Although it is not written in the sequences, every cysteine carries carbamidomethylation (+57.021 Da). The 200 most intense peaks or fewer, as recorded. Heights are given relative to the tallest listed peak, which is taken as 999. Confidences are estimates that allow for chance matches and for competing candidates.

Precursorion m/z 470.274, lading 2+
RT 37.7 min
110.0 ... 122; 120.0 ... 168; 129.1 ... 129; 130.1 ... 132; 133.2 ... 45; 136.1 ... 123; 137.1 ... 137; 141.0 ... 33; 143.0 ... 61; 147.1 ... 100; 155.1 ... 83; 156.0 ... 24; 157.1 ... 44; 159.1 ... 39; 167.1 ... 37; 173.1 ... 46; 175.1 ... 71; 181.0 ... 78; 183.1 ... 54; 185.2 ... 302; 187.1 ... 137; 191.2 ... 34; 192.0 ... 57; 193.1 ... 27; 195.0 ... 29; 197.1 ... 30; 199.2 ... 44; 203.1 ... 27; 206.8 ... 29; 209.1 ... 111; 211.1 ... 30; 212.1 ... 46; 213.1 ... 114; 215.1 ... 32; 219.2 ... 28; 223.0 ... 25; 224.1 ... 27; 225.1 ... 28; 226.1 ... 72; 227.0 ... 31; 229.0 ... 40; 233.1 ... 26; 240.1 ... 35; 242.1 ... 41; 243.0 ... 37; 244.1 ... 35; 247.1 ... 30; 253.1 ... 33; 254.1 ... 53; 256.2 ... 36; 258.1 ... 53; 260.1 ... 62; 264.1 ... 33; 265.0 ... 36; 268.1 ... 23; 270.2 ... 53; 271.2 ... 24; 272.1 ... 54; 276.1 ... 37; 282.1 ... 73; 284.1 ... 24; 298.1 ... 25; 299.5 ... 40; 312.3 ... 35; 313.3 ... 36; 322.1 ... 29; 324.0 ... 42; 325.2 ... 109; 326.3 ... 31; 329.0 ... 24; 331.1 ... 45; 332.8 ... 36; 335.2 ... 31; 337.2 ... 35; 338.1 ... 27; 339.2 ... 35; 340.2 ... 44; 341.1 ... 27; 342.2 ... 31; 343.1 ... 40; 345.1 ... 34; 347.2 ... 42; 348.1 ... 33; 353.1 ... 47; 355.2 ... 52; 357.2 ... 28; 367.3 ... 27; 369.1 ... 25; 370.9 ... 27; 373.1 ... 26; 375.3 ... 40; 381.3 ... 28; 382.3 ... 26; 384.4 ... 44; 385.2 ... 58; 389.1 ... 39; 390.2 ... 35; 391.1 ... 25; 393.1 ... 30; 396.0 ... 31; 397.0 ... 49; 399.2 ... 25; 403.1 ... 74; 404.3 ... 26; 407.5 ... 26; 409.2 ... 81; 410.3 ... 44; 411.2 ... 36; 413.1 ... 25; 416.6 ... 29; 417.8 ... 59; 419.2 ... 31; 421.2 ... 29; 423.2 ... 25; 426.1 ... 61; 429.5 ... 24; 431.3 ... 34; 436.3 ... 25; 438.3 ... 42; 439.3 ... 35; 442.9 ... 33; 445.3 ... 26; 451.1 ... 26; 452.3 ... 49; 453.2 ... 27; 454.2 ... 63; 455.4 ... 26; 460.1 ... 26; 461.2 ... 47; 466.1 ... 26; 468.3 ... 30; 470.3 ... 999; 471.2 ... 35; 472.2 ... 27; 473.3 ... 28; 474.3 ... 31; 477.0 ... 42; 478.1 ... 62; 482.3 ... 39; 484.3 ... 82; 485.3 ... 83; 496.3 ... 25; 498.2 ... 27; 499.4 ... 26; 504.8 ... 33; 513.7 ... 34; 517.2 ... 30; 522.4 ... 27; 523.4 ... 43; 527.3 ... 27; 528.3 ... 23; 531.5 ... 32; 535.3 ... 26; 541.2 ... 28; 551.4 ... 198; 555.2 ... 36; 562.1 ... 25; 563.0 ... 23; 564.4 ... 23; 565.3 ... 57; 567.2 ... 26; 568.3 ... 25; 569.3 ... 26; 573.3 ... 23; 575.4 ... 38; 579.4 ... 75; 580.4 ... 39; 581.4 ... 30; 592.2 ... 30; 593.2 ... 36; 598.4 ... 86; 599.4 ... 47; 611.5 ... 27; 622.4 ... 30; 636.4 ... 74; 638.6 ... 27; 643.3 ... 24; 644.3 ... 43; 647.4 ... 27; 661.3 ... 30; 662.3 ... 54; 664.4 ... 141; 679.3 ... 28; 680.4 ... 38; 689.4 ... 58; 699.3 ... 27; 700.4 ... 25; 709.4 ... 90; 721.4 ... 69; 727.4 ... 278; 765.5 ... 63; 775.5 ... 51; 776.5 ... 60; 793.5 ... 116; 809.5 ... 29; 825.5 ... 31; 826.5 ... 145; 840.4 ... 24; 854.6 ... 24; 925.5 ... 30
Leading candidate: LVELCVAK(+8.01), high, 99%
Modified residues: a heavy SILAC label on K8
Theoretical neutral mass: 938.5350 Da
Matched intensity: 14%
Bonds covered: 7 of 7
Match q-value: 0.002
Measured neutral mass: 938.533 Da
Peaks accounted for:
137.1 → y1-18
155.1 → y1
185.2 → a2
213.1 → b2
226.1 → y2
325.2 → y3
342.2 → b3
485.3 → y4
598.4 → y5
727.4 → y6
826.5 → y7

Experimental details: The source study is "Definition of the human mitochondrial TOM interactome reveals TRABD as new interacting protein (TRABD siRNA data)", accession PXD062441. Derived from Homo sapiens. Sample conditions: strain: HEK293 Flp-In T-REx; material: whole cell lysate; medium: SILAC DMEM high glucose with 10% dialyzed FBS; time: 72 h after siRNA transfection; silac mix: TRABD siRNA versus non-targeting siRNA. Protease for the digest: trypsin. Setup: Orbitrap Ascend, HCD. Fragment tolerance: 0.5 m/z.